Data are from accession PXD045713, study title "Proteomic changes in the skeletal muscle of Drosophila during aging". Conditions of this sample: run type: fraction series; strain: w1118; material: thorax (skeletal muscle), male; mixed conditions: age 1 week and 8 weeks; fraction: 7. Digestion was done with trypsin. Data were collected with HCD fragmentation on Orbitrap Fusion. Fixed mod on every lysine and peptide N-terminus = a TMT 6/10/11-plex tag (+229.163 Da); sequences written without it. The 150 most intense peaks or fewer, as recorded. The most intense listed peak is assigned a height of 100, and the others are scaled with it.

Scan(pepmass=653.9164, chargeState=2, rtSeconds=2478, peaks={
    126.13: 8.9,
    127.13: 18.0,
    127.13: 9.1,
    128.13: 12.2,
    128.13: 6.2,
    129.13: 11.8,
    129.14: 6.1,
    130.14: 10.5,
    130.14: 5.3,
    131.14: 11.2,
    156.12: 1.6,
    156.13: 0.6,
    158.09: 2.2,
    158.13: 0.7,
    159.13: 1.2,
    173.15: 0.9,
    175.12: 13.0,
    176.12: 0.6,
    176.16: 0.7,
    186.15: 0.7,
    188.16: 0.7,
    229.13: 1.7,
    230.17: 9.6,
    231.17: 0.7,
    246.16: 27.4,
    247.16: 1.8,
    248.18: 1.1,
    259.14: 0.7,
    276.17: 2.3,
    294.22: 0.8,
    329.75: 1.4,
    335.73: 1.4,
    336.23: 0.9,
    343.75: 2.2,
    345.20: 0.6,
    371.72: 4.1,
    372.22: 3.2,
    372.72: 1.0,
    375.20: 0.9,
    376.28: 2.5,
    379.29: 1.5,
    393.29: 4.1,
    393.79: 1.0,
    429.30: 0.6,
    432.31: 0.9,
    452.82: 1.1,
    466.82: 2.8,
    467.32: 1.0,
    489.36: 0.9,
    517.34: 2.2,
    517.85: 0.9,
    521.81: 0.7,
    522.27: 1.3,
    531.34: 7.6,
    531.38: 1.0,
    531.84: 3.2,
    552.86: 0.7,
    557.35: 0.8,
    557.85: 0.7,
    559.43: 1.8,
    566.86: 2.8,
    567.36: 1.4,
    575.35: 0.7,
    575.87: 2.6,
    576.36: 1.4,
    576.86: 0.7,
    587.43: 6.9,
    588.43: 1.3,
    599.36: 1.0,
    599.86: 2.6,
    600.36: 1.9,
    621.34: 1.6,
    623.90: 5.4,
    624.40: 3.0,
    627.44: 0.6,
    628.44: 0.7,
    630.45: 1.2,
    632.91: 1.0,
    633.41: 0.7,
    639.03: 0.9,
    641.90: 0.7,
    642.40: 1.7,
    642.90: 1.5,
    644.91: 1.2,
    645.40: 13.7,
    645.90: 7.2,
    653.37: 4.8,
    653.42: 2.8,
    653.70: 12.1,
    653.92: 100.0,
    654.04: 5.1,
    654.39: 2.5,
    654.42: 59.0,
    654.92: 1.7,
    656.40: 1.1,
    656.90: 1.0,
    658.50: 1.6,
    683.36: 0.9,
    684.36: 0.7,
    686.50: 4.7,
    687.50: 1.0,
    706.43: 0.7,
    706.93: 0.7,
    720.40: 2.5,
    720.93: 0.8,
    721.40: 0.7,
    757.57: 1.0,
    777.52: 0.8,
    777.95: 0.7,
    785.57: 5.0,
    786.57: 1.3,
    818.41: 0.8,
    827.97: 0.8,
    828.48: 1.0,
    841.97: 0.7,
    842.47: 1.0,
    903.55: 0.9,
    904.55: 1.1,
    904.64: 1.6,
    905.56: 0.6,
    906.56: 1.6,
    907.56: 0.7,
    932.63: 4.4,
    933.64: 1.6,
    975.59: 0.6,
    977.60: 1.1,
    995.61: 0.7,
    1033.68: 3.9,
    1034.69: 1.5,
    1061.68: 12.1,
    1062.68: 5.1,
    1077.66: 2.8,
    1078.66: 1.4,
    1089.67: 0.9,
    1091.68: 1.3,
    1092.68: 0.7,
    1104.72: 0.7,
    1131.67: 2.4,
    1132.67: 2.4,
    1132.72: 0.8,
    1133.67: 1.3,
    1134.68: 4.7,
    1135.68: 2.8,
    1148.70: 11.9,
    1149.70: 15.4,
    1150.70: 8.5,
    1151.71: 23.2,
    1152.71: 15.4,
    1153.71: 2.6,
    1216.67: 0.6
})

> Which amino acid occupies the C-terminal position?
The residue is arginine (R).

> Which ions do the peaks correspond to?
175.12 is y1; 246.16 is y2; 375.20 is y3; 522.27 is y4; 621.34 is y5; 720.40 is y6; 587.43 is b1; 686.50 is b2; 785.57 is b3; 932.63 is b4; 466.82 is b4 2+; 1061.68 is b5; 531.34 is b5 2+; 1132.72 is b6; 566.86 is b6 2+; 158.09 is y1-NH3; 229.13 is y2-NH3; 559.43 is a1; 658.50 is a2; 757.57 is a3; 904.64 is a4; 1033.68 is a5; 1104.72 is a6; 644.91 is prec-H2O 2+; 645.40 is prec-NH3 2+; 653.92 is prec 2+; 230.17 is tag ion; 126.13 is reporter ion; 127.13 is reporter ion; 127.13 is reporter ion; 128.13 is reporter ion; 128.13 is reporter ion; 129.13 is reporter ion; 129.14 is reporter ion; 130.14 is reporter ion; 130.14 is reporter ion; 131.14 is reporter ion; 176.12 is y1 isotope; 231.17 is tag ion isotope; 247.16 is y2 isotope; 467.32 is b4 2+ isotope; 531.84 is b5 2+ isotope; 567.36 is b6 2+ isotope; 588.43 is b1 isotope; 645.90 is prec-NH3 2+ isotope; 654.42 is prec 2+ isotope; 654.92 is prec 2+ 2nd isotope; 687.50 is b2 isotope; 721.40 is y6 isotope; 786.57 is b3 isotope; 933.64 is b4 isotope; 1034.69 is a5 isotope; 1062.68 is b5 isotope

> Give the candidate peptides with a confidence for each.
{"KVVFEAR": "confident"}